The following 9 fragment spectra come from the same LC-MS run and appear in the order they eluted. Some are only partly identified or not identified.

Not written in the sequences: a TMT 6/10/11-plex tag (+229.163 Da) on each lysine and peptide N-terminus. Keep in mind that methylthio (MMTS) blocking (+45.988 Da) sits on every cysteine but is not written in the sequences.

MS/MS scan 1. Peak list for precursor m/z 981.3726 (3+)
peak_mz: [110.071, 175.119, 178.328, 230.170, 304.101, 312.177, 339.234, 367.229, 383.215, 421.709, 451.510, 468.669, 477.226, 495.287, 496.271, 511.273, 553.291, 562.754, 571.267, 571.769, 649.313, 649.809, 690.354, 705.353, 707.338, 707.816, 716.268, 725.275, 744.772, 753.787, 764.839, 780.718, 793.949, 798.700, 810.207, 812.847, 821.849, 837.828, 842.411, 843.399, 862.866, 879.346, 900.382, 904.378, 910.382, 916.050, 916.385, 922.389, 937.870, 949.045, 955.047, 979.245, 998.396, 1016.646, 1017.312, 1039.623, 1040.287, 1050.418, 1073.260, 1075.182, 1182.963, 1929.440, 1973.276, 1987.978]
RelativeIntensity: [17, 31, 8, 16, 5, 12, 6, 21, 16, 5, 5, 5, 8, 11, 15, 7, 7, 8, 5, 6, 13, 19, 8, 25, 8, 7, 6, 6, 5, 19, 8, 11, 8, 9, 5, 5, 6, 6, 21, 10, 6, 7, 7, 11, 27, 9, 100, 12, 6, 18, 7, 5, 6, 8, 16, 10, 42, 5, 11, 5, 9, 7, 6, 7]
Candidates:
1. HQ(+0.98)GHS(+79.97)DDDDDDGVS(+79.97)TEHGHQAHR (confidence 90%)
Molecular formula: C107[13C]4H163N38[15N]O52P2
From protein: Histidine-rich calcium-binding protein (Hrc, Q9WVE4)
Taxon: Mus musculus
Residues the ladder does not order: S5-E16, G18-H19
Peaks accounted for:
Imm-H	110.071
y1	175.119
whole tag	230.170
y2	312.177
a1	339.234
b1	367.229
y3	383.215
y7++	421.709
y8-H2O++	477.226
b2	496.271
y4	511.273
b3	553.291
y10-H3PO4++	571.267
y10-H3PO4++ isotope	571.769
y12-H3PO4++	649.313
y12-H3PO4++ isotope	649.809
b4	690.354
y6	705.353
b11-H3PO4++	725.275
b12-H3PO4++	753.787
y15-H3PO4++	821.849
y7	842.411

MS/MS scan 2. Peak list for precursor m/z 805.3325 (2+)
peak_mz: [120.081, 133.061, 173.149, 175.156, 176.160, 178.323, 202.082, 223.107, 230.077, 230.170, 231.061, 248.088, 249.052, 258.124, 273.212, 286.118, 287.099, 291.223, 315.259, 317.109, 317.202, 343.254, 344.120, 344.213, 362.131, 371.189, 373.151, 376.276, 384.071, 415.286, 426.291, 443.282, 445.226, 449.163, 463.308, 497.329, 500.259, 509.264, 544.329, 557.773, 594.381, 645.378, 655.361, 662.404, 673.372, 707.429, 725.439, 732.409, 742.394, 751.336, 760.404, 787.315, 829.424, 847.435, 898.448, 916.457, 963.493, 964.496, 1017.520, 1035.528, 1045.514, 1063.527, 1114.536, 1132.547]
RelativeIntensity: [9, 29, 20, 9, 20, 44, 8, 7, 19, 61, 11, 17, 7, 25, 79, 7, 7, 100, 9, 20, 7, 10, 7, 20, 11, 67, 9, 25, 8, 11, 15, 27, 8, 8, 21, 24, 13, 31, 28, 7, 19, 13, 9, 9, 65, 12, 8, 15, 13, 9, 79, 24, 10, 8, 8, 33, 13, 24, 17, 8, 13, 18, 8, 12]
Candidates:
1. NVTESSS(+79.97)FSGGDN (confidence 95%)
Molecular formula: C59[13C]4H98N16[15N]O30P
From protein: Myelin-associated glycoprotein (Mag, P20917)
Taxon: Mus musculus
Residues the ladder does not order: S7-F8
Peaks accounted for:
Imm-F	120.081
y1	133.061
int SGG	202.082
y2-H2O	230.077
whole tag	230.170
y2-NH3	231.061
y2	248.088
y3-H2O	287.099
int SGGD	317.109
y4-H2O	344.120
b1	344.213
y4	362.131
a2	415.286
b2	443.282
y5	449.163
b3	544.329
a4	645.378
b4-H2O	655.361
b4	673.372
a5	732.409
b5-H2O	742.394
b5	760.404
b6-H2O	829.424
b6	847.435
b7-H3PO4	916.457
b8-H3PO4	1063.527

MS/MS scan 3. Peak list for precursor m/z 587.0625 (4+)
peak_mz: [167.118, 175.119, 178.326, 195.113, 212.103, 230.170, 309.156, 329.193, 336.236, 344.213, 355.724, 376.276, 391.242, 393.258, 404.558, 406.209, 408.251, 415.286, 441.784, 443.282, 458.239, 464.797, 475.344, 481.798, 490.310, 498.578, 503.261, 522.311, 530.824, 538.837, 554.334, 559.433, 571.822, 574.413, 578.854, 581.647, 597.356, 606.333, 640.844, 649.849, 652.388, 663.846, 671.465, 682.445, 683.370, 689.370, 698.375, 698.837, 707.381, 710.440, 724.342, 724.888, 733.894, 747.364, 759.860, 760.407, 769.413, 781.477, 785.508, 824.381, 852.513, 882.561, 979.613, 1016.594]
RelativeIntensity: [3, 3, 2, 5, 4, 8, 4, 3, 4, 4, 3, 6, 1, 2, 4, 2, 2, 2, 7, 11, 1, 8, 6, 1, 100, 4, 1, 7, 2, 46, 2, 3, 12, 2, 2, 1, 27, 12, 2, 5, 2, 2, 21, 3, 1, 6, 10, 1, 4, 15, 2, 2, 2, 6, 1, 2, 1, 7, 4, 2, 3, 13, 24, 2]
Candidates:
1. NVPGLAAPSS(+79.97)PTQ(+0.98)KEGPR (confidence 90%)
Molecular formula: C93[13C]8H168N25[15N]2O34P
From protein: Serine/threonine-protein phosphatase 6 regulatory subunit 2 (Ppp6r2, Q8R3Q2)
Taxon: Mus musculus
Residues the ladder does not order: P3-G4, S9-S10, P11-Q13, G16-P17
Peaks accounted for:
y1	175.119
whole tag	230.170
y3	329.193
b1	344.213
y5++	408.251
a2	415.286
b2	443.282
y4	458.239
y11+++	498.578
y8++	571.822
b4	597.356
y9-H3PO4++	606.333
y10-H3PO4++	649.849
a5	682.445
y11-H3PO4++	698.375
y10++	698.837
b5	710.440
y12-H3PO4++	733.894
y11++	747.364
y13-H3PO4++	769.413
b6	781.477
b7	852.513

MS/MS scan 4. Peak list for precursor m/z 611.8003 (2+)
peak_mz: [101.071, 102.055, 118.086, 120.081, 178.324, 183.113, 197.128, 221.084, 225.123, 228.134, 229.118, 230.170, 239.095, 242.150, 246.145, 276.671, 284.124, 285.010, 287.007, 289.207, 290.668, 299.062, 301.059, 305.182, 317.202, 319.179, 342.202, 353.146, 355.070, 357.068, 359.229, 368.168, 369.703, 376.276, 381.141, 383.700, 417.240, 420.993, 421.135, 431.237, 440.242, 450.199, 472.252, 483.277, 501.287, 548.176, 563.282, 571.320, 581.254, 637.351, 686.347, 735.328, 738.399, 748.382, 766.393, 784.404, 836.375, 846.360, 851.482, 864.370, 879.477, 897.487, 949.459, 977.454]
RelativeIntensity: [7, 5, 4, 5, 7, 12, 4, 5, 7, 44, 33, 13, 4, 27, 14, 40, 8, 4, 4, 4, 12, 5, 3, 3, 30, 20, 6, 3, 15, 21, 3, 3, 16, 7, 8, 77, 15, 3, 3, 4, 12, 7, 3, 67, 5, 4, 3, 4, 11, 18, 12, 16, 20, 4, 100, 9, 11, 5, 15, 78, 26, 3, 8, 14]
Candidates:
1. SPS(+79.97)PGELQV (confidence 99%)
Molecular formula: C47[13C]4H85N11[15N]O20P
From protein: Synaptopodin 2-like protein (Synpo2l, Q8BWB1)
Taxon: Mus musculus
Residues the ladder does not order: P2-S3, P4-G5
Peaks accounted for:
Imm-Q	101.071
Imm-E	102.055
y1	118.086
y2-H2O	228.134
y2-NH3	229.118
whole tag	230.170
int LQ	242.150
y2	246.145
int PGE	284.124
a1	289.207
b1	317.202
y3-NH3	342.202
y3	359.229
b3-H3PO4	483.277
int PS(+79.97)PGE	548.176
b3	581.254
b5-H3PO4	637.351
b5	735.328
b6-H3PO4	766.393
a6	836.375
b6-H2O	846.360
b6	864.370
b7-H3PO4	879.477
a7	949.459
b7	977.454

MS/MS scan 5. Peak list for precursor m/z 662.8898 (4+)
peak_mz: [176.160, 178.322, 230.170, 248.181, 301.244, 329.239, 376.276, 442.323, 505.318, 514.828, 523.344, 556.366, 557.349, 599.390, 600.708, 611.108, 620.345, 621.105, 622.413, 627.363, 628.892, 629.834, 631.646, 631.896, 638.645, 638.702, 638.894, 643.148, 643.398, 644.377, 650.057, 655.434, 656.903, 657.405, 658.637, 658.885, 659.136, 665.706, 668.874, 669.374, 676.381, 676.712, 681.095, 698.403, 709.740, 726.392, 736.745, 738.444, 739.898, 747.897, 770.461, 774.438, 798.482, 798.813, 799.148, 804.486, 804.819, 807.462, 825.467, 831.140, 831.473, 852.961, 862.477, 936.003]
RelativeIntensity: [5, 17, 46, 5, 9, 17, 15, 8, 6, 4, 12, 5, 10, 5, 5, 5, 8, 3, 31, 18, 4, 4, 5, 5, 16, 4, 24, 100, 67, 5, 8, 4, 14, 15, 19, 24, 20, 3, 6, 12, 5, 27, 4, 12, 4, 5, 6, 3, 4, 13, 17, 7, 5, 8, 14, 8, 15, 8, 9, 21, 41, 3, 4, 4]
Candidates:
1. VINVNAKN(+0.98)Y(+79.97)KNVFK (confidence 50%)
2. VINVN(+0.98)AKNY(+79.97)KNVFK (confidence 30%)
From protein: Calsequestrin-1 (Casq1, O09165)
Taxon: Mus musculus
Peaks accounted for, assuming the first:
whole tag	230.170
a1	301.244
b1	329.239
y1	376.276
b2	442.323
y2	523.344
b3	556.366
b7++	599.390
y3	622.413
y9+++	627.363
b4	655.434
b8++	656.903
b8++ isotope	657.405
parent-NH3++++	658.637
parent-NH3++++ isotope	658.885
parent-NH3++++ 2nd isotope	659.136
y6++	668.874
b11+++	676.381
y11+++	698.403
y7++	726.392

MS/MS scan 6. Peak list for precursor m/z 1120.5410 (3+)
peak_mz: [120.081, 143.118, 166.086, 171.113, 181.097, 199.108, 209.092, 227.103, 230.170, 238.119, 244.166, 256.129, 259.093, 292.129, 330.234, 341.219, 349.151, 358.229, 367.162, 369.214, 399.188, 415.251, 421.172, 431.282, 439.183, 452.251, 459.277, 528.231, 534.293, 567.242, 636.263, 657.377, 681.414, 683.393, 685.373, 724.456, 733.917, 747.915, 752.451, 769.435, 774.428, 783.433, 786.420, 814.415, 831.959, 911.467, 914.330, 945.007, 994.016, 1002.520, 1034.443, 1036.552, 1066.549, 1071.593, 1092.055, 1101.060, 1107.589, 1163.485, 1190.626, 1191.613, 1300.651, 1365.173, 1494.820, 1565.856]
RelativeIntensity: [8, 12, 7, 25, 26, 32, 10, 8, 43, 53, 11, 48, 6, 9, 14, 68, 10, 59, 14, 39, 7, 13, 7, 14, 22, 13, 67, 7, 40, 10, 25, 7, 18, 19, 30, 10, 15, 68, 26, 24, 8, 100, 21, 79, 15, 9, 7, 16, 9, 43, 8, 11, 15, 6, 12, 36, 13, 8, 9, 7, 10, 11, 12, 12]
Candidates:
1. QTPEEPPKEAPPEDQS(+79.97)PTAEEPTGIF (confidence 98%)
Molecular formula: C139[13C]8H226N31[15N]2O54P
From protein: Myosin-binding protein C, fast-type (Mybpc2, Q5XKE0)
Taxon: Mus musculus
Residues the ladder does not order: P3-E4, P7-K8, P12-E13, S16-E21, P22-I25
Peaks accounted for:
Imm-F	120.081
int GI-CO	143.118
y1	166.086
int GI	171.113
int TP-H2O	181.097
int TP	199.108
int PE-H2O	209.092
int PE	227.103
whole tag	230.170
int PTG-H2O	238.119
int PTG	256.129
int EE	259.093
a1	330.234
b1	358.229
int PTGI	369.214
int PTAE	399.188
a2	431.282
int PPED	439.183
b2	459.277
int PTAEE	528.231
y5	534.293
int PPEDQ	567.242
a4	657.377
int EPPK	681.414
b8++	683.393
b4	685.373
b9++	747.915
int PPKEA	752.451
b10-H2O++	774.428
b10++	783.433
a5	786.420
b5	814.415
b11++	831.959
b6	911.467
b13++	945.007
b14-NH3++	994.016
b14++	1002.520
b15++	1066.549
b16-H3PO4++	1101.060
b9	1494.820
b10	1565.856

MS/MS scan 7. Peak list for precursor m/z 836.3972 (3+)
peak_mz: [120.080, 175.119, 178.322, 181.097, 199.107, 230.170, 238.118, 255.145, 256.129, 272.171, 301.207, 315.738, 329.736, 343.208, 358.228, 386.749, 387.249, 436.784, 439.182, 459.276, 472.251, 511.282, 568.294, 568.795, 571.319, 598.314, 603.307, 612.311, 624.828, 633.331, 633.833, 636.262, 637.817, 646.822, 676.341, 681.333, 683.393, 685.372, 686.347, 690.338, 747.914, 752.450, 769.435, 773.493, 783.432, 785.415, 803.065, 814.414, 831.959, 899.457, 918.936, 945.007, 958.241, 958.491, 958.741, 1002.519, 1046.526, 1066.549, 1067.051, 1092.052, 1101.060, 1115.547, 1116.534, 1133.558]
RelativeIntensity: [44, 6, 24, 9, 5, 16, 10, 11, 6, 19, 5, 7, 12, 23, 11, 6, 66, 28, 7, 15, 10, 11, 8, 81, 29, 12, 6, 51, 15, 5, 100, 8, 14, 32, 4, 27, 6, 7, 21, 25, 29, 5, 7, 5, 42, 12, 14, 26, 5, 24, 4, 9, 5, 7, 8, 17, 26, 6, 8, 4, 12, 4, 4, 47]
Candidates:
1. AKDVCDSCSFNVDVEAPR with an M+2 precursor (confidence 99%)
Molecular formula: C98[13C]8H171N25[15N]2O34S4
From protein: Myosin-binding protein C, fast-type (Mybpc2, Q5XKE0)
Taxon: Mus musculus
Residues the ladder does not order: none
Peaks accounted for:
Imm-F	120.080
y1	175.119
whole tag	230.170
y2-NH3	255.145
y2	272.171
b1	301.207
b2++	329.736
y3	343.208
b3++	387.249
b4++	436.784
y4	472.251
b5++	511.282
b6++	568.795
y5	571.319
b7-H2O++	603.307
b7++	612.311
y6	686.347
b3	773.493
y7	785.415
y8	899.457
y9	1046.526
y10-H2O	1115.547
y10-NH3	1116.534
y10	1133.558

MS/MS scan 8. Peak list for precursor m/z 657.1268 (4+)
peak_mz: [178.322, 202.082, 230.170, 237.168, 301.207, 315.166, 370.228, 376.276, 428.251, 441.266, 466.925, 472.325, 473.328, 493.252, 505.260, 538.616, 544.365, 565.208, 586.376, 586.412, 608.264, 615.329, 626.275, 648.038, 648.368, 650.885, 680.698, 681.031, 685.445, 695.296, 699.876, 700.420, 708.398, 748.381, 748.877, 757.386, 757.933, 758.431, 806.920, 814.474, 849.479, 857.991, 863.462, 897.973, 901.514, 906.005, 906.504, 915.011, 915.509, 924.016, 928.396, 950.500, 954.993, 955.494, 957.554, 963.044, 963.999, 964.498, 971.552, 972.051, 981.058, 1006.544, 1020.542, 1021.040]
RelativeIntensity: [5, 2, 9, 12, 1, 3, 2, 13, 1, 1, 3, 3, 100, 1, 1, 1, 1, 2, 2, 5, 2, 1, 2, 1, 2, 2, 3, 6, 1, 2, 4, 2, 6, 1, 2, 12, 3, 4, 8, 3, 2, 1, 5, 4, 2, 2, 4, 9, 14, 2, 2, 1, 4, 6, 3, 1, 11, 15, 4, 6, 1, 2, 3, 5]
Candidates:
1. AS(+79.97)ASSTNLKDVLSNLIPK (confidence 95%)
Molecular formula: C104[13C]12H201N25[15N]3O37P
From protein: Citrate synthase, mitochondrial (Cs, Q9CZU6)
Taxon: Mus musculus
Residues the ladder does not order: S2-S4, S5-N7, L8-K9, S13-N14
Peaks accounted for:
int SN	202.082
whole tag	230.170
y2++	237.168
b1	301.207
int LSN	315.166
b2-H3PO4	370.228
y1	376.276
int LSNL	428.251
b3-H3PO4	441.266
y2	473.328
int LKD	586.376
y3	586.412
b4-H2O	608.264
b5-H3PO4	615.329
b4	626.275
b9-H3PO4++	650.885
int LKDV	685.445
b5-H2O	695.296
b9++	699.876
int NLKD	700.420
b10-H3PO4++	708.398
b10-H2O++	748.381
b10-NH3++	748.877
b10++	757.386
b11-H3PO4++	757.933
b11-H3PO4++ isotope	758.431
b11++	806.920
b12-H3PO4++	814.474
b13-H3PO4++	857.991
b12++	863.462
b13-H2O++	897.973
b14-H3PO4++	915.011
b14-H3PO4++ isotope	915.509
b7	928.396
b14-H2O++	954.993
b14-NH3++	955.494
b14++	963.999
b14++ isotope	964.498
b15-H3PO4++	971.552
b15-H3PO4++ isotope	972.051
b15++	1020.542
b15++ isotope	1021.040

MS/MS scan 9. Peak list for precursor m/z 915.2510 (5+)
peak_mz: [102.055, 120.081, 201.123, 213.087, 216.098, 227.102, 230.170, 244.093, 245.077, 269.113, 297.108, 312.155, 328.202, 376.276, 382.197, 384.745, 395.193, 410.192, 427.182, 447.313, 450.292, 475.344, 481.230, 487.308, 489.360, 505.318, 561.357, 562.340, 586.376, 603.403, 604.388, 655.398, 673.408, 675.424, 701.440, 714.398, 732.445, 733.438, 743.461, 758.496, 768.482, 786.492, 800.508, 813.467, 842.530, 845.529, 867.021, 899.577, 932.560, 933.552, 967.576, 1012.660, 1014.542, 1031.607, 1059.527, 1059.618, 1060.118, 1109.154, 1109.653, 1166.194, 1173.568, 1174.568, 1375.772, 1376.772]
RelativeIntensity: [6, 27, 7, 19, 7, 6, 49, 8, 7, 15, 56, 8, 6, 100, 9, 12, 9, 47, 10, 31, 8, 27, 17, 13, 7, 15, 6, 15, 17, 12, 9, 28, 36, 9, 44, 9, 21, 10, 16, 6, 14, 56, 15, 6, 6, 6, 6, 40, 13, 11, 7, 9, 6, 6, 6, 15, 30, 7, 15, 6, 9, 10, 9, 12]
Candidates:
1. SGLVSIIIGAEDEDFENELEANSEDQNSQFQSLEQVK with an M+2 precursor (confidence 25%)
2. SGLVSIIIGAEDEDFEN(+0.98)ELEANSEDQNSQFQSLEQVK with an M+1 precursor (confidence 15%)
3. SGLVSIIIGAEDEDFENELEAN(+0.98)SEDQNSQFQSLEQVK with an M+1 precursor (confidence 15%)
4. SGLVSIIIGAEDEDFENELEANSEDQN(+0.98)SQFQSLEQVK with an M+1 precursor (confidence 15%)
Peaks accounted for, assuming the first:
Imm-E	102.055
Imm-F	120.081
whole tag	230.170
y1	376.276
y2	475.344
b3	487.308
b4	586.376
y3	603.403
b5-H2O	655.398
b5	673.408
y4	732.445
a6	758.496
b6-H2O	768.482
b6	786.492
y5	845.529
b7	899.577
y6	932.560
b8	1012.660

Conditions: The sample analysed here came from Mus musculus. Conditions of this sample: strain: C57BL/6J; material: quadriceps muscle; extract: TiO2 phosphopeptide enrichment (acetyl-lysine flow-through); sex: male; mixed groups: young, aged, aged + Corylin, pooled reference. Protein digestion was performed with trypsin. The instrument used was Orbitrap Fusion Lumos.